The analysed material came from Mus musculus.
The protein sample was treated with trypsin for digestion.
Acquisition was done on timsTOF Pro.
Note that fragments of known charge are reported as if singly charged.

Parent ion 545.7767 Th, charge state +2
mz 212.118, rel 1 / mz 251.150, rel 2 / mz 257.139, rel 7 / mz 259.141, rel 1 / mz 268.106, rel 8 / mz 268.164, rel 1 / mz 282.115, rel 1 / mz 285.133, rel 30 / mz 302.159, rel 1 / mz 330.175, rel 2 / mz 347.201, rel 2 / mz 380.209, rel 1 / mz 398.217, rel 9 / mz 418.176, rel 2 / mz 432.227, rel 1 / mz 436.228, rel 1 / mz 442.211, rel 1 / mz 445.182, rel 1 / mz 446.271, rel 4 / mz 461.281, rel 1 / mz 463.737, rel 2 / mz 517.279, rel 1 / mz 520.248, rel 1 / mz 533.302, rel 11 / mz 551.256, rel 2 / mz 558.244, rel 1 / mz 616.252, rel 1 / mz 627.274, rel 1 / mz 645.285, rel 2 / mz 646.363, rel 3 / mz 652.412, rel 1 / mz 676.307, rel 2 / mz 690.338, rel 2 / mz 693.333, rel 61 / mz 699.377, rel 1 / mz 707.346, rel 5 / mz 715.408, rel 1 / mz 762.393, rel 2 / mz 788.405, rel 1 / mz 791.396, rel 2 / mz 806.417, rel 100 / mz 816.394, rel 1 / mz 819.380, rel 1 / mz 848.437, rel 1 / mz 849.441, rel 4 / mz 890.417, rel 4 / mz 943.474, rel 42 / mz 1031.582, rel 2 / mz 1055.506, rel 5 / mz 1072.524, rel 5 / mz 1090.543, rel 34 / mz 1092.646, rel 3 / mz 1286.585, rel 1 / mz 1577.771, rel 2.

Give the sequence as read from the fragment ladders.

The precursor at m/z 545.7767, charge 2+, has a neutral mass of 1089.539 Da.

y ladder (C-terminus first), start = water + proton (19.018):
y? 347.201: +328.183 = residues left unassigned
y? 446.271: +99.070 = V
y? 533.302: +87.031 = S
y? 693.333: +160.031 = C(+57.02)
y? 806.417: +113.084 = L/I
y? 943.474: +137.057 = H
What remains between the final y ion and the whole peptide (MH+)? 147.07 = F

From a start of one proton (1.007), the b ions read from the N-terminal end:
b2 285.133: +284.126 = a gap that fits F + H (order open)
b3 398.217: +113.084 = L/I
b4 558.244: +160.027 = C(+57.02)
b5 645.285: +87.041 = S

That gives FHLC(+57.02)SV<gap 328.183>; these steps do not settle the rest. L = Leu or Ile.

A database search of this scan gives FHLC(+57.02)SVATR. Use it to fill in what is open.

- ATR: calculated 328.186, observed 328.183
Whole peptide: calculated 1089.539 Da, measured 1089.539.

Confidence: 99%
Peak annotations:
y7: 806.417
y6: 693.333
y8: 943.474
prec: 1090.543
b2: 285.133
y5: 533.302
b3: 398.217
a2: 257.139
y4: 446.271
internal-HL: 251.150
b5: 645.285
y6-NH3: 676.307
y3-NH3: 330.175
internal-C(+57.02)SVA: 418.176
y3: 347.201
b4: 558.244
b3-H2O: 380.209
b5-H2O: 627.274
y7-H2O: 788.405
y2-NH3: 259.141